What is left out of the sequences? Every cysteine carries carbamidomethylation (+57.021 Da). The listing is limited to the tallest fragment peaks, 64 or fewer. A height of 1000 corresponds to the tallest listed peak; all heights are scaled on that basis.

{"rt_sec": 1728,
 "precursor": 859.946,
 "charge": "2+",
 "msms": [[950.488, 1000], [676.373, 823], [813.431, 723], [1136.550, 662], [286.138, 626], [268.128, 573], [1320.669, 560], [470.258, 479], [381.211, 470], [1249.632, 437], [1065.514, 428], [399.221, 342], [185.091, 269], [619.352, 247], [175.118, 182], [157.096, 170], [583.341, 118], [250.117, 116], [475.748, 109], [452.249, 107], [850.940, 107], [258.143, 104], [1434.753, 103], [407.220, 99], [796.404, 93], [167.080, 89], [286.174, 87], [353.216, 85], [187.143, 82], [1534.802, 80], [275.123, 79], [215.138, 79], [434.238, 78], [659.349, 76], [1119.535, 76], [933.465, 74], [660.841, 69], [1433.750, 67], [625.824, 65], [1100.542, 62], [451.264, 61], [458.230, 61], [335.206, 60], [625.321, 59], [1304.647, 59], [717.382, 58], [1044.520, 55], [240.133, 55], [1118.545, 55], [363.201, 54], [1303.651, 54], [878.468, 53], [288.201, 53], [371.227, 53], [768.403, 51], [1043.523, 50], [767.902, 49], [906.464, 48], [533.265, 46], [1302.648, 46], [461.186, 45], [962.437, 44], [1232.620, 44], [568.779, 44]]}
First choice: (+42.01)-AATIALADHHGPAYLR
Chance of being right: 0.90
PTMs: acetylation on the N-terminus | Molecular formula: C77H119N23O22 | Theoretical neutral mass: 1717.8900 Da | Intensity explained: 95% | Protein match: Transketolase, central region (Fjoh_0049, A5FNX8) | Species: Flavobacterium johnsoniae
What each peak is: 157.096 = a2+ | 167.080 = b2-H2O+ | 175.118 = y1+ | 185.091 = b2+ | 187.143 = int. TI-CO | 215.138 = int. TI | 258.143 = a3+ | 268.128 = b3-H2O+ | 275.123 = int. HH | 286.138 = b3+ | 286.174 = int. ATI | 288.201 = y2+ | 371.227 = a4+ | 381.211 = b4-H2O+ | 399.221 = b4+ | 434.238 = y3-NH3+ | 451.264 = y3+ | 452.249 = b5-H2O+ | 461.186 = int. ADHH | 470.258 = b5+ | 475.748 = y8++ | 533.265 = y9++ | 568.779 = y10++ | 583.341 = b6+ | 619.352 = y5+ | 625.321 = y11++ | 625.824 = y11++ M+1 | 659.349 = y6-NH3+ | 660.841 = y12++ | 676.373 = y6+ | 717.382 = y13++ | 767.902 = y14++ | 768.403 = y14++ M+1 | 796.404 = y7-NH3+ | 813.431 = y7+ | 850.940 = parent-H2O++ | 878.468 = a9+ | 906.464 = b9+ | 933.465 = y8-NH3+ | 950.488 = y8+ | 1043.523 = b10+ | 1044.520 = b10+ M+1 | 1065.514 = y9+ | 1100.542 = b11+ | 1118.545 = y10-H2O+ | 1119.535 = y10-NH3+ | 1136.550 = y10+ | 1232.620 = y11-NH3+ | 1249.632 = y11+ | 1303.651 = y12-NH3+ | 1304.647 = y12-NH3+ M+1 | 1320.669 = y12+ | 1433.750 = y13+ | 1434.753 = y13+ M+1 | 1534.802 = y14+

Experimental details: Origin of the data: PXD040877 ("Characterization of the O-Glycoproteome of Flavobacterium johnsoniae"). Organism: Flavobacterium johnsoniae UW101. Sample conditions: strain: UW101; material: soluble fraction; extract: SDS-PAGE gel bands, trypsin digest. Cleaved with trypsin. Analysis was carried out on Orbitrap Fusion Lumos.